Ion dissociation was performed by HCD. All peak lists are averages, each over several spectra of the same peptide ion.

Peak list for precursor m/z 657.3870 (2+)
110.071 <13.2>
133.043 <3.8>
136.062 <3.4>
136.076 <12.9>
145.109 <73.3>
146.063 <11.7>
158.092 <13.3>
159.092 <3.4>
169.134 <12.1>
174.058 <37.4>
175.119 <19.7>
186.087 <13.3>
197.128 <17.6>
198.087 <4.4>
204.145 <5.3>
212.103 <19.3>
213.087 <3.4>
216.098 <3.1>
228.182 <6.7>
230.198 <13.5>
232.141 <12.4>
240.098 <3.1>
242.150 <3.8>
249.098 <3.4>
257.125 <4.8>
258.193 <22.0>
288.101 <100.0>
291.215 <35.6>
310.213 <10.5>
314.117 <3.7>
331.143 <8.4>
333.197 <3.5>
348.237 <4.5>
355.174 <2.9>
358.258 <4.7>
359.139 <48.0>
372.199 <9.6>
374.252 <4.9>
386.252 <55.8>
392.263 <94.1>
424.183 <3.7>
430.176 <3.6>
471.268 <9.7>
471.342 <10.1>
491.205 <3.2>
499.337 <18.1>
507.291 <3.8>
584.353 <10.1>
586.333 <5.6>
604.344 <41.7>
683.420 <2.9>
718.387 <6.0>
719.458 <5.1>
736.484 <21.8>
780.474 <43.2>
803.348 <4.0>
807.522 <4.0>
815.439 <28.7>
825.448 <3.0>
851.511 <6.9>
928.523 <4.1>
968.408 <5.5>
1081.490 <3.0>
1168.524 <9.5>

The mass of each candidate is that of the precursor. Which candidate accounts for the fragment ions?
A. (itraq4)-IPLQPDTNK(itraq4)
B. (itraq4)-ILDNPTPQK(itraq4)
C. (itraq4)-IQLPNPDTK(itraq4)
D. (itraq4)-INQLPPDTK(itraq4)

C
Number of matched b and y ions: 3 for A, 2 for B, 10 for C and 5 for D.

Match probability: 0.99
Fragment matches: 291.215 -> y1 +K(itraq4), 392.263 -> y2 +T, 507.291 -> y3 +D, 604.344 -> y4 +P, 718.387 -> y5 +N, 815.439 -> y6 +P, 928.523 -> y7 +L, 258.193 -> b1 +(itraq4)-I, 386.252 -> b2 +Q, 499.337 -> b3 +L, 374.252 -> y2-H2O, 586.333 -> y4-H2O, 230.198 -> a1, 358.258 -> a2, 471.342 -> a3, 424.183 -> internal PNPD, 145.109 -> intact tag